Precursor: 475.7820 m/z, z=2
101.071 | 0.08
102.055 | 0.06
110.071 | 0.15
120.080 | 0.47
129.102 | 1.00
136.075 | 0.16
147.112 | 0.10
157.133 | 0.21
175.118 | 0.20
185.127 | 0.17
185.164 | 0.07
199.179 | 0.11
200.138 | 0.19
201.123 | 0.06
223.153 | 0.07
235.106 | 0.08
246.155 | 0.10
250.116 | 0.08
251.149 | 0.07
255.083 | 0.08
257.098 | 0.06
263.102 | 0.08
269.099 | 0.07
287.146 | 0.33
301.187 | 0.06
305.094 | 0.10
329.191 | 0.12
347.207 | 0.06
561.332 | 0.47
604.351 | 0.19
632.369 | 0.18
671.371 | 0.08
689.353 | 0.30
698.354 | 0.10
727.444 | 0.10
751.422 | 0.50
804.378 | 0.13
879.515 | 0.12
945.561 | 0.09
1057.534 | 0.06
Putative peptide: AKFKFPGR (98%)
Molecular formula: C46H71N13O9; Calculated monoisotopic mass: 949.5498 Da; Share of listed intensity explained: 27%; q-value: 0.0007; Observed mass: 949.549 Da; Stretches of unproven order: K4-F5, P6-G7
Interpreted peaks:
175.118 y1
329.191 y3
604.351 y5
751.422 y6
879.515 y7
200.138 b2
347.207 b3
120.080 imm(F)

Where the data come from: The study covers Homo sapiens and Mus musculus. Conditions of this sample: method: HCD, Orbitrap MS/MS peak list (MaxQuant). Cleaved with trypsin. Fragment peaks have been charge-reduced to 1+ wherever their charge could be determined.